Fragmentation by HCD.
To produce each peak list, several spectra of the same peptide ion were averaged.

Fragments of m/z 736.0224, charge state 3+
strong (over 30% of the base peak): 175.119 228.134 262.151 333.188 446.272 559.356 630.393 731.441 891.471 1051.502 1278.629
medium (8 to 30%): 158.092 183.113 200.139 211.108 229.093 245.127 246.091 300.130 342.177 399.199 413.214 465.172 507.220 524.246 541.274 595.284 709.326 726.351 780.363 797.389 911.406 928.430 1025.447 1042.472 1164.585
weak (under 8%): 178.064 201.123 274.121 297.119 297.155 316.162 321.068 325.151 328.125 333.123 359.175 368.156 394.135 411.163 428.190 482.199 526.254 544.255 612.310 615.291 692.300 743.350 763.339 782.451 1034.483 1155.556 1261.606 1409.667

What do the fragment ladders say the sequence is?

The precursor, m/z 736.0224 with charge state 3+, has neutral mass 2205.045 Da.

The y-ion series, read from the C-terminus, with a start of 19.018 (water plus a proton):
y1 175.119: +156.101 = R
y2 262.151: +87.032 = S
y3 333.188: +71.037 = A
y4 446.272: +113.084 = L/I
y5 559.356: +113.084 = L/I
y6 630.393: +71.037 = A
y7 731.441: +101.048 = T
y? 891.471: +160.030 = possibly C + G (order not shown)
y? 1051.502: +160.031 = possibly C + G (order not shown)
y? 1164.585: +113.083 = L/I
y? 1278.629: +114.044 = N
y? 1409.667: +131.038 = M
MH+ - last y ion: 796.39 = unidentified residues

From the N-terminus, the b series, with one proton (1.007) as its origin:
b2 228.134: +227.127 = possibly A + R, or L/I + N, or Q + V (order not shown)
b3 342.177: +114.043 = N
b4 413.214: +71.037 = A
b? 541.274: +128.060 = possibly Q, or A + G (order not shown)
b? 612.310: +71.036 = A
b? 726.351: +114.041 = N
b? 797.389: +71.038 = A
b? 928.430: +131.041 = M
b? 1042.472: +114.042 = N
b? 1155.556: +113.084 = L/I

Together the steps give <gap 227.127>NA<gap 128.060>ANAMNL<gap 160.031><gap 160.030>TALLASR, with each open stretch written as its mass. Read L as L or I.

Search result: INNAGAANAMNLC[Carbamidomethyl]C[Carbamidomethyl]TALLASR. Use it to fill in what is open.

IN accounts for the 227.127 gap (calc. 227.127).
GA accounts for the 128.060 gap (calc. 128.059).
C[Carbamidomethyl] accounts for the 160.031 gap (calc. 160.031).
C[Carbamidomethyl] accounts for the 160.030 gap (calc. 160.031).
Total: 2205.045 Da calculated, 2205.045 Da from the precursor.

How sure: secure
Labelled peaks: 158.092 is y1-NH3; 175.119 is y1; 200.139 is a2; 211.108 is b2-NH3; 228.134 is b2; 229.093 is internal NN; 245.127 is y2-NH3; 246.091 is internal MN; 262.151 is y2; 274.121 is internal LC[Carbamidomethyl]; 300.130 is internal NNA; 316.162 is y3-NH3; 321.068 is internal C[Carbamidomethyl]C[Carbamidomethyl]; 325.151 is b3-NH3; 333.123 is internal C[Carbamidomethyl]TA; 333.188 is y3; 342.177 is b3; 359.175 is internal MNL; 413.214 is b4; 446.272 is y4; 524.246 is b6-NH3; 526.254 is y9++; 541.274 is b6; 559.356 is y5; 595.284 is b7-NH3; 612.310 is b7; 630.393 is y6; 709.326 is b8-NH3; 726.351 is b8; 731.441 is y7; 780.363 is b9-NH3; 797.389 is b9; 891.471 is y8; 911.406 is b10-NH3; 928.430 is b10; 1025.447 is b11-NH3; 1034.483 is y9-NH3; 1042.472 is b11; 1051.502 is y9; 1155.556 is b12; 1164.585 is y10; 1261.606 is y11-NH3; 1278.629 is y11; 1409.667 is y12